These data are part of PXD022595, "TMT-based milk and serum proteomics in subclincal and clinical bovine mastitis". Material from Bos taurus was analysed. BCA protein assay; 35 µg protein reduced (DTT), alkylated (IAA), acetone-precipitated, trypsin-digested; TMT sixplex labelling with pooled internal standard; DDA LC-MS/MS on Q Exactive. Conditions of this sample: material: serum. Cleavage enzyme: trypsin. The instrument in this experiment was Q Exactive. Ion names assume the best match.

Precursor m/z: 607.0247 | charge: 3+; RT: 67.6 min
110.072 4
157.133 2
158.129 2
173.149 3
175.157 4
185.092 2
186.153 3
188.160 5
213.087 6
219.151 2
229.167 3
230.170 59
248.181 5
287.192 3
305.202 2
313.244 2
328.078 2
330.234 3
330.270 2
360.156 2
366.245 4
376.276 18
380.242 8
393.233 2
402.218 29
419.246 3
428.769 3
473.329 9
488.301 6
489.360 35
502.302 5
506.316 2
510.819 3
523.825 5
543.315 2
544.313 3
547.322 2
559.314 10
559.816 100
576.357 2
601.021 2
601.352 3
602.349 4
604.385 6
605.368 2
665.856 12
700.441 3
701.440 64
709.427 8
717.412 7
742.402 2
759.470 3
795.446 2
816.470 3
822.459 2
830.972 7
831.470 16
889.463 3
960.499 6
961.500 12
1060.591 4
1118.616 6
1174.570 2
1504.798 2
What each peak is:
mz,ion
376.276,y1 +K(tmt)
489.360,y2 +L
604.385,y3 +D
701.440,y4 +P
816.470,y5 +D
1060.591,y7 +PF
709.427,y8++ +K(tmt)
287.192,b1 +(tmt)-G
402.218,b2 +D
759.470,b3 +K(tmt)
380.242,b3++
428.769,b4++ +P
502.302,b5++ +F
1118.616,b6 +D
559.816,b6++
665.856,b8++ +PD
601.021,parent-H2O+++
601.352,parent-NH3+++
185.092,int. DP-CO
213.087,int. DP
360.156,int. PFD
717.412,int. DK(tmt)PF
230.170,tag ion
Proposed peptide: (tmt)-GDK(tmt)PFDPDLK(tmt) (very high, 99%)
Elemental formula: C75[13C]12H138N15[15N]3O23; Mass error: +1.5 ppm; Explained intensity: 71%; From protein: Alpha-2-antiplasmin (SERPINF2, P28800); Position in protein: 467-476; Precursor neutral mass: 1818.052 Da